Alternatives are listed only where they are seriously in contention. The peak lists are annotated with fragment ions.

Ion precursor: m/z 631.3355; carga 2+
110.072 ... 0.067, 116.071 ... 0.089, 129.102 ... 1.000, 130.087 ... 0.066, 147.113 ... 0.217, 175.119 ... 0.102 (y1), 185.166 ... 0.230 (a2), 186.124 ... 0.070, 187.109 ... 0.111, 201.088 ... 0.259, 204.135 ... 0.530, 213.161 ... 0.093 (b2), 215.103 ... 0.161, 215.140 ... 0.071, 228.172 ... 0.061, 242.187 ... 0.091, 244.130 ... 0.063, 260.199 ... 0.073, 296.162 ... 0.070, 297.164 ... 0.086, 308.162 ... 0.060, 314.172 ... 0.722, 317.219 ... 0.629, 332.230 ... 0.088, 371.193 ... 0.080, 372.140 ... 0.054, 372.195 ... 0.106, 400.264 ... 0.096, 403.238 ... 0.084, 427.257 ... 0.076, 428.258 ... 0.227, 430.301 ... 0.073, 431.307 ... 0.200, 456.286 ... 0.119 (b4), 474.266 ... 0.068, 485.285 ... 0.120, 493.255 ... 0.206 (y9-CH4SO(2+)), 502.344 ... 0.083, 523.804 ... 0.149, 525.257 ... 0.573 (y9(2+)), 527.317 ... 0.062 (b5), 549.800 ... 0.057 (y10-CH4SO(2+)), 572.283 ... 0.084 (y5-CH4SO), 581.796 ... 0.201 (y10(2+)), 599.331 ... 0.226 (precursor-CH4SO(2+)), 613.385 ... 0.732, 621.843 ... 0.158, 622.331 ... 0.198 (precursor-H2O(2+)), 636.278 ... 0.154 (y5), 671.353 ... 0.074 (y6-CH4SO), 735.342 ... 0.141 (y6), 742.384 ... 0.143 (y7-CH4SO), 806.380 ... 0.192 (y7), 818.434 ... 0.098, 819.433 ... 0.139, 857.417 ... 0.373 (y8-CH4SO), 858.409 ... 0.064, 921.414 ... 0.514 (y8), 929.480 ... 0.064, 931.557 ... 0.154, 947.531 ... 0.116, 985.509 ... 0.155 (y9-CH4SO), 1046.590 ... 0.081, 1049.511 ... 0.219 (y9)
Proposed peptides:
1. VLKDAVNEAM[+15.9949]R 99%
PTMs: oxidation on M10
Calculated mass: 1260.6496 Da
Cleavages seen: 7 of 10
Observed mass: 1260.656 Da

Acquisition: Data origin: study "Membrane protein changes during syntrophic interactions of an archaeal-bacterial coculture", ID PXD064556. The study covers Nitratidesulfovibrio vulgaris str. Hildenborough and Methanococcus maripaludis S2. Experimental condition: treatment: monoculture; material: whole cells; medium: CCMA medium, anaerobic, 37 °C; time: stationary phase. Peptides were generated by digestion with trypsin. The instrument in this experiment was Orbitrap Exploris 480; ions were fragmented by HCD.